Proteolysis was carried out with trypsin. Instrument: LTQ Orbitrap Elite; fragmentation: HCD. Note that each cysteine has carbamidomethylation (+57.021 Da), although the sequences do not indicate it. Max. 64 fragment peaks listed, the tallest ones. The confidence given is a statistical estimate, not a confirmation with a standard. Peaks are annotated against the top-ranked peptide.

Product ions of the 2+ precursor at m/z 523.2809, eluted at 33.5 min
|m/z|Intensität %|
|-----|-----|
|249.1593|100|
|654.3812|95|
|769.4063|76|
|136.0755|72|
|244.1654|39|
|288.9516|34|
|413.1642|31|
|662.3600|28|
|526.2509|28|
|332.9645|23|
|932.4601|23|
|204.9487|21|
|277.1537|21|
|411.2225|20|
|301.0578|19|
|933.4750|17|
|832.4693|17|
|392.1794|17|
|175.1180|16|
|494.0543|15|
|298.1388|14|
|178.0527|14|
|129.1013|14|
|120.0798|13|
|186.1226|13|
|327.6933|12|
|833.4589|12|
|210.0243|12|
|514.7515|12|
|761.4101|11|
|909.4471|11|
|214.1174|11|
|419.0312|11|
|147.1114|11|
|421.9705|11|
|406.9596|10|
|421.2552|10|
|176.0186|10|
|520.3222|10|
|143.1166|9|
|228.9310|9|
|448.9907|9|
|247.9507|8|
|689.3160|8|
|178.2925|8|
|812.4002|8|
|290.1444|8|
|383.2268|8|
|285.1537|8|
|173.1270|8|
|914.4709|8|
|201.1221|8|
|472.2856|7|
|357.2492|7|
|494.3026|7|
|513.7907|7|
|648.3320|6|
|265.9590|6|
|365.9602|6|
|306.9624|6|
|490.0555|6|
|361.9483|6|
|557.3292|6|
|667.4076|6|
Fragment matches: y1-H2O 129.1013, imm. Y 136.0755, y1 147.1114, y2 244.1654, a2 249.1593, b2 277.1537, int(PAE) 298.1388, y6++ 327.6933, y3 357.2492, b3 392.1794, int(PAEI) 411.2225, int(DPAE) 413.1642, y5 557.3292, y6 654.3812, b6 689.3160, y7 769.4063, y8-H2O 914.4709, y8 932.4601
Match: LYDPAEIPK
Certainty: 99%
PTMs: none; Explained intensity: 51%; Backbone bonds with an ion: 7 of 8; Measured neutral mass: 1044.547 Da